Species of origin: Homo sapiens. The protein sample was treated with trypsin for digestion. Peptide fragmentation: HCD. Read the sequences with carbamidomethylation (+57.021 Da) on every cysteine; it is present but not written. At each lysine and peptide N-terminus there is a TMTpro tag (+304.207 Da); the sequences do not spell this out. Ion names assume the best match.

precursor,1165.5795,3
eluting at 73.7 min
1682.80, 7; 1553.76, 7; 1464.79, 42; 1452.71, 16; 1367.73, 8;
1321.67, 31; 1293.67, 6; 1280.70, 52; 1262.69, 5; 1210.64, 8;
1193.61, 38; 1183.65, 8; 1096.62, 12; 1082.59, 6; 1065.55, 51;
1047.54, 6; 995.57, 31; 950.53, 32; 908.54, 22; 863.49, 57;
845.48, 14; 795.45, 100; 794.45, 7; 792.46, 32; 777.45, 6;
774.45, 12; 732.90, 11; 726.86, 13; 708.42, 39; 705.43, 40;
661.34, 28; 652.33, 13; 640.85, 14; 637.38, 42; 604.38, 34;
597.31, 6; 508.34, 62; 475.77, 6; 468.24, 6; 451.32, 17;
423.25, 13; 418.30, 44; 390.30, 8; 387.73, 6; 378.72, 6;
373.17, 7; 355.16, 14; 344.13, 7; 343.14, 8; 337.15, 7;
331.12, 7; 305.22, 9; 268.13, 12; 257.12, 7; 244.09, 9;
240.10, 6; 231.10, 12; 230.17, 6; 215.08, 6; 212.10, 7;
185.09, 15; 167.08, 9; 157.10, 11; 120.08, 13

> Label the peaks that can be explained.
451.32: y1; 508.34: y2; 637.38: y3; 708.42: y4; 795.45: y5; 908.54: y6; 995.57: y7; 1096.62: y8; 1183.65: y9; 1280.70: y10; 640.85: y10²⁺; 1367.73: y11; 1464.79: y12; 732.90: y12²⁺; 418.30: b1; 604.38: b2; 705.43: b3; 792.46: b4; 863.49: b5; 950.53: b6; 1065.55: b7; 1193.61: b8; 1321.67: b9; 1452.71: b10; 1553.76: b11; 1682.80: b12; 1262.69: y10-H2O; 774.45: b4-H2O; 845.48: b5-H2O; 1047.54: b7-H2O; 390.30: a1; 1293.67: a9; 157.10: internal PS-CO; 167.08: internal PS-H2O; 185.09: internal PS; 212.10: internal NP; 231.10: internal TE; 244.09: internal DQ; 257.12: internal QQ; 331.12: internal SDQ; 373.17: internal SPST; 120.08: immonium F; 305.22: tag ion

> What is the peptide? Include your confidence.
{"LWTSASDQQMTEFSNPSPSTSISAEGK": "very strong, 99%"}

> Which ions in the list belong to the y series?
y1, y2, y3, y4, y5, y6, y7, y8, y9, y10, y11 and y12.

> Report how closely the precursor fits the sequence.
Expected m/z 1165.5796; deviation 0.0 ppm.